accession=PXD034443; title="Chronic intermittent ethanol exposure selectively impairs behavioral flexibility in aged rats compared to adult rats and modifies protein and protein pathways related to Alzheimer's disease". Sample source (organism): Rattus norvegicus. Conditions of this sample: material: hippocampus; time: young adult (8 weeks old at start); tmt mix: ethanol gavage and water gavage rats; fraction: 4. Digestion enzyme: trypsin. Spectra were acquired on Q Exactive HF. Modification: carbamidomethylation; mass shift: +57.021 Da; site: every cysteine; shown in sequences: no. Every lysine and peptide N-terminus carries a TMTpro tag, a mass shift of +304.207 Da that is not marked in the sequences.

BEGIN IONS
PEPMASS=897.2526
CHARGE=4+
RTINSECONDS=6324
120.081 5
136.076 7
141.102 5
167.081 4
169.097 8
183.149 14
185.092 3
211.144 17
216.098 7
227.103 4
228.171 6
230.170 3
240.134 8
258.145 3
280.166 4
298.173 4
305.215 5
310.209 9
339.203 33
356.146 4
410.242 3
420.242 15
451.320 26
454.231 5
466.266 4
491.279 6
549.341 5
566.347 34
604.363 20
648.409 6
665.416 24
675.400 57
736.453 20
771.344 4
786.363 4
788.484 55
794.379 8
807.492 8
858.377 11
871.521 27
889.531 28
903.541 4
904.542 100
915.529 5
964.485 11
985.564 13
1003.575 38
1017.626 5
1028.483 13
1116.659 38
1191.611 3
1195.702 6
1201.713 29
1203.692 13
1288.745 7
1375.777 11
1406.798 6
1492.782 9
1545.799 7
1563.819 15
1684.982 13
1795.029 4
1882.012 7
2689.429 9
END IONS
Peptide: N[+0.9840]AIAITNISSSDAPLQPLVSSPSLPAAVDK
How sure: very strong, 99%
Modified residues: deamidation on N1 | Molecular formula: C146[13C]14H267N35[15N]4O52 | Precursor mass error: +0.4 ppm | Bond coverage: 22 of 29 | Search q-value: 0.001 | Protein match: Small ArfGAP 1 (Smap1, A0ABK0L9X6) | Taxon: Rattus norvegicus | Measured neutral mass: 3584.981 Da
Annotation: 904.542 y6; 675.400 b4; 788.484 b5; 1116.659 b8; 1003.575 b7; 566.347 y2; 339.203 int(PLQ); 1201.713 y9; 889.531 b6; 871.521 b6-H2O; 451.320 y1; 665.416 y3; 604.363 b3; 736.453 y4; 211.144 int(PL); 420.242 b1; 1563.819 b13; 183.149 int(PL-CO); 1203.692 b9; 985.564 b7-H2O; 1684.982 y14; 1375.777 y11; 1492.782 b12; 240.134 int(PAA); 169.097 int(AP); 807.492 y5; 1288.745 y10; 1545.799 b13-H2O; 216.098 int(TN); 648.409 int(PLQPLV); 491.279 b2; 1017.626 y7; 549.341 int(PLQPL); 141.102 int(AP-CO); 454.231 int(PAAVD); 305.215 whole tag; 1795.029 y15-H2O; 167.081 int(SP-H2O); 466.266 int(PSLPA); 410.242 int(APLQ); 185.092 int(SP)